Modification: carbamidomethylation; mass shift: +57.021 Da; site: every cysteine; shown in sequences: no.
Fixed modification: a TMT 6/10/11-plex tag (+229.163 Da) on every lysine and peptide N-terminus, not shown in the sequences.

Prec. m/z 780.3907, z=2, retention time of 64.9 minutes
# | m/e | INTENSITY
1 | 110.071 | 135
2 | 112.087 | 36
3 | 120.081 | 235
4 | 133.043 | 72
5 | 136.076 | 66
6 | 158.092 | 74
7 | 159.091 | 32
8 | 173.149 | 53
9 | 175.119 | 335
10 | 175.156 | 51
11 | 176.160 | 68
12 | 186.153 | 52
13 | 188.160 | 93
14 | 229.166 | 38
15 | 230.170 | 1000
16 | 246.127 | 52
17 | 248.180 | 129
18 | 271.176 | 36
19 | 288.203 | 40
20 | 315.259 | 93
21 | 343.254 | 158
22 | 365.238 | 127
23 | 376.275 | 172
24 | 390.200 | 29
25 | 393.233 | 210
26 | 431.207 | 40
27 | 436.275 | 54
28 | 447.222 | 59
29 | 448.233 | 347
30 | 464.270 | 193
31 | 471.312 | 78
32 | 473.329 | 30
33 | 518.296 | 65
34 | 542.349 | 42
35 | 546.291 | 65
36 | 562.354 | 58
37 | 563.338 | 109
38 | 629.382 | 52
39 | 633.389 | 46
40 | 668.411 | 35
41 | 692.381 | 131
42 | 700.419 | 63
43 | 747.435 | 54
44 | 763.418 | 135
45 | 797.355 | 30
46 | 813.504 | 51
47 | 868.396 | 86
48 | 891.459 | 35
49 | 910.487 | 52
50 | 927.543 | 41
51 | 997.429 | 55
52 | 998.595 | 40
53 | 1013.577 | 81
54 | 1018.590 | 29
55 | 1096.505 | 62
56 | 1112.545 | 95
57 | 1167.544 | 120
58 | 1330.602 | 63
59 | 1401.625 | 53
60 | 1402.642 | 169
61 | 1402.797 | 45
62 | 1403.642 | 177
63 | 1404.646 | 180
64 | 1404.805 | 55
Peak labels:
175.119 y1
288.203 y2
448.233 y3
797.355 y6
868.396 y7
1096.505 y9
1167.544 y10
393.233 b1
464.270 b2
563.338 b3
692.381 b4
763.418 b5
910.487 b6
1112.545 b8
158.092 y1-NH3
271.176 y2-NH3
431.207 y3-NH3
365.238 a1
436.275 a2
447.222 internal-VEAF
112.087 R-NH3 immonium
120.081 F immonium
133.043 C(cam) immonium
136.076 Y immonium
230.170 whole tag
Proposed sequence: YAVEAFSDCLR - 99%
Modifications: only the fixed ones | Theoretical neutral mass: 1558.7653 Da | Precursor mass error: +1.0 ppm | Bonds covered: 9 of 10 | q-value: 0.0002 | From protein: 3-hydroxybutyrate dehydrogenase, type 1 (BDH1, I3JEU0) | Species: Oreochromis niloticus | Observed mass: 1558.767 Da | Order not fixed by the main ion series: S7-D8

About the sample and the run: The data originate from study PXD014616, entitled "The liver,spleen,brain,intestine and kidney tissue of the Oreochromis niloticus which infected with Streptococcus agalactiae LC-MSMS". The biological material was derived from Oreochromis niloticus niloticus. Sample details: fraction: 10. Proteins were cut into peptides with trypsin. Instrument: Q Exactive; fragmentation: HCD.